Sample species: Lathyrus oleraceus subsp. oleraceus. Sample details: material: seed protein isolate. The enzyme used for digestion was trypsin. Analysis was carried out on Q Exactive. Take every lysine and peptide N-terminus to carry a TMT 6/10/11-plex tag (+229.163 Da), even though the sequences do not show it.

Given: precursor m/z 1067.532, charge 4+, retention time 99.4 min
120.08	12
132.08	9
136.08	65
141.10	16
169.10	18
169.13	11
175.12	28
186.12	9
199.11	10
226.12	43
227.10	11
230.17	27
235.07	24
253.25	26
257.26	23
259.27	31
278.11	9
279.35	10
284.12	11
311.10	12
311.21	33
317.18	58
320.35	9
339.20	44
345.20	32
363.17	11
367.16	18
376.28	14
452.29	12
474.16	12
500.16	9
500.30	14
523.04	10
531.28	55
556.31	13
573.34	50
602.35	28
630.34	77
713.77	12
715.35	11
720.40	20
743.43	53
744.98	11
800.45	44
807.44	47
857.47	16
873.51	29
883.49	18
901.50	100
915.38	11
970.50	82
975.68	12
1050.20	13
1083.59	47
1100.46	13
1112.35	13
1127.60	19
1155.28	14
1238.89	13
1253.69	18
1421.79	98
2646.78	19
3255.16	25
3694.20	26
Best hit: DWVLGTPEGTWVSM(ox)GVYSDGSYNVPAGLIYSFPVTTR - probable, 90%
Matched intensity: 69%
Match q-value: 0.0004
Source protein: Malate dehydrogenase (KIW84_063608, A0A9D5A7Y5)
Location: 257-293
Taxon: Pisum sativum
Residues whose order the peaks leave open: P7-E8, G9-V24, P25-A26, G27-L28, P33-T36
Ion assignments:
mz,ion
120.08,Imm-F
136.08,Imm-Y
141.10,int PA-CO
169.10,int PA
175.12,y1
199.11,int TP
226.12,int PAG
227.10,int PE
230.17,cleaved tag
235.07,int SM(ox)
278.11,int YN
284.12,int PEG
339.20,int PAGL
345.20,b1
452.29,int PAGLI
531.28,b2
556.31,y5-NH3
573.34,y5
602.35,a3
630.34,b3
720.40,y6
743.43,b4
800.45,b5
807.44,y7
873.51,a6
883.49,b6-H2O
901.50,b6
970.50,y8
1083.59,y9
1127.60,b8
1253.69,y11
1421.79,y13